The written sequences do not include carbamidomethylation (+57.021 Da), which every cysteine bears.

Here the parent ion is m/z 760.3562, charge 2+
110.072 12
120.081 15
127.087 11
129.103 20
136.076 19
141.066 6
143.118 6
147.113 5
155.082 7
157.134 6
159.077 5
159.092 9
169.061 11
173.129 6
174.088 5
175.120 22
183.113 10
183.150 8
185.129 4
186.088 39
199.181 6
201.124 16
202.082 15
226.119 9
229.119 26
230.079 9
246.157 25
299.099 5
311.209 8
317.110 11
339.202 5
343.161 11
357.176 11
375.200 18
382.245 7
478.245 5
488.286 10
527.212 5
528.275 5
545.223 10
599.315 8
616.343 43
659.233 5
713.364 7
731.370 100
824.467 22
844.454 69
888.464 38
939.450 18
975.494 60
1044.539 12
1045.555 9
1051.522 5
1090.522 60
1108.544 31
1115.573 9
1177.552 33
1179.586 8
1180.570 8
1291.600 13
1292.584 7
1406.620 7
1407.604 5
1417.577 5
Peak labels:
175.120 y1+
246.157 y2+
375.200 y3+
488.286 y4+
616.343 y5+
731.370 y6+
844.454 y7+
975.494 y8+
1090.522 y9+
1177.552 y10+
1291.600 y11+
1406.620 y12+
229.119 b2+
343.161 b3+
545.223 b5+
599.315 y5-NH3+
713.364 y6-H2O+
527.212 b5-H2O+
659.233 b6-NH3+
201.124 a2+
174.088 int. NS-CO
202.082 int. NS
230.079 int. DN
299.099 int. DNS-H2O
317.110 int. DNS
357.176 int. IDQ
ID: LDNSDMIDQLEAR [confident]
Mods: none; Calculated monoisotopic mass: 1518.6984 Da; Bonds covered: 12 of 12; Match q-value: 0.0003; From protein: 4-hydroxy-3-methylbut-2-en-1-yl diphosphate synthase (flavodoxin) (ispG, A0AB37VL65); Protein's organism: Enterobacter cloacae

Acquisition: Species of origin: Enterobacter cloacae. The sample: strain: ATCC 23355; material: cell lysate; extract: streptavidin enrichment of click-labelled proteins. The peptides result from digestion with trypsin. Run on Q Exactive Plus. Processing: isotope clusters collapsed and converted to charge 1; other peaks left as measured.